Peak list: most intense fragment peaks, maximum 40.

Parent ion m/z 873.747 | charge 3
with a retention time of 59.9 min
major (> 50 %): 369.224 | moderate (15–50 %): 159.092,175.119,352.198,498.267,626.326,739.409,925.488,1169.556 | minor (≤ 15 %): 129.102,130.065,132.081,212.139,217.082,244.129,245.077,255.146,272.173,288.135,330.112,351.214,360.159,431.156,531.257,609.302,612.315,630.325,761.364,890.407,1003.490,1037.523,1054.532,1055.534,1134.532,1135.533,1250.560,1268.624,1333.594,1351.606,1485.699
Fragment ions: {"y1": 175.12, "y2": 272.17, "y3": 369.22, "y4": 498.27, "y5": 626.33, "y6": 739.41, "y7": 925.49, "y8": 1054.53, "y9": 1169.56, "y10": 1268.62, "b2": 288.14, "b4": 531.26, "b5": 630.33, "b6": 761.36, "b7": 890.41, "b8": 1003.49, "b9": 1134.53, "y2-NH3": 255.15, "y3-H2O": 351.21, "y3-NH3": 352.20, "y5-NH3": 609.30, "b5-H2O": 612.32, "internal-TD": 217.08, "internal-DK": 244.13, "internal-DE": 245.08, "internal-VME": 360.16, "internal-DEW": 431.16, "Imm-W": 159.09, "y8 isotope": 1055.53, "b9 isotope": 1135.53}
Suggested sequence: WTDKVMELMDTVDEWIQEPPR at M+1, probability 90%
Modified residues: none
Explained intensity: 91%

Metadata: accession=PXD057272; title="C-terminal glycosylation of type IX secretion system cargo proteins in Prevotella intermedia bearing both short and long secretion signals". The sample under study is from Prevotella intermedia ATCC 25611 = DSM 20706. Sample conditions: strain: ATCC 25611; medium: brain-heart infusion and tryptic soy broth with hemin, vitamin K and cysteine; time: 24 h growth. enzyme=trypsin. MS/MS acquired on Orbitrap Fusion Lumos.